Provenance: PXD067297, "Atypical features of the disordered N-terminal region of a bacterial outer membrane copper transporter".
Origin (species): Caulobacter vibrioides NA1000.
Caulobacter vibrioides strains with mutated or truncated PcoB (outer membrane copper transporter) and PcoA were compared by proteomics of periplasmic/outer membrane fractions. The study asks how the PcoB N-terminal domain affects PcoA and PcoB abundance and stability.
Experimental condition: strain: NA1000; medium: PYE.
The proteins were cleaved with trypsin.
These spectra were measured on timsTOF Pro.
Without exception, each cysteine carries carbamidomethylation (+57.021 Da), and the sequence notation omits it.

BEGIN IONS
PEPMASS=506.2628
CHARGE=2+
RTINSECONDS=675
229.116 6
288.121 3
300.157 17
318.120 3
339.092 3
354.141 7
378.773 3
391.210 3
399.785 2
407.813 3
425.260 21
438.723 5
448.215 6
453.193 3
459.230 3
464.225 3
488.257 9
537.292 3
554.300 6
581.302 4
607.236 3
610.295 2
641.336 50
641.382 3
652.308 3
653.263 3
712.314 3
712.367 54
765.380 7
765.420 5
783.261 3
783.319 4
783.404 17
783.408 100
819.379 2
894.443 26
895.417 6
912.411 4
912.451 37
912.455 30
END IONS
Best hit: VEAASEHLR, confident
Theoretical neutral mass: 1010.5145 Da
Explained intensity: 69%
Bond coverage: 6 of 8
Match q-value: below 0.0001
Precursor neutral mass: 1010.511 Da
Residues whose order the peaks leave open: H7-R9
Peak annotations:
229.116	b2
300.157	b3
354.141	int. SEH
425.260	y3
448.215	y8-NH3^2
554.300	y4
641.336	y5
712.367	y6
783.408	y7
894.443	y8-H2O
895.417	y8-NH3
912.455	y8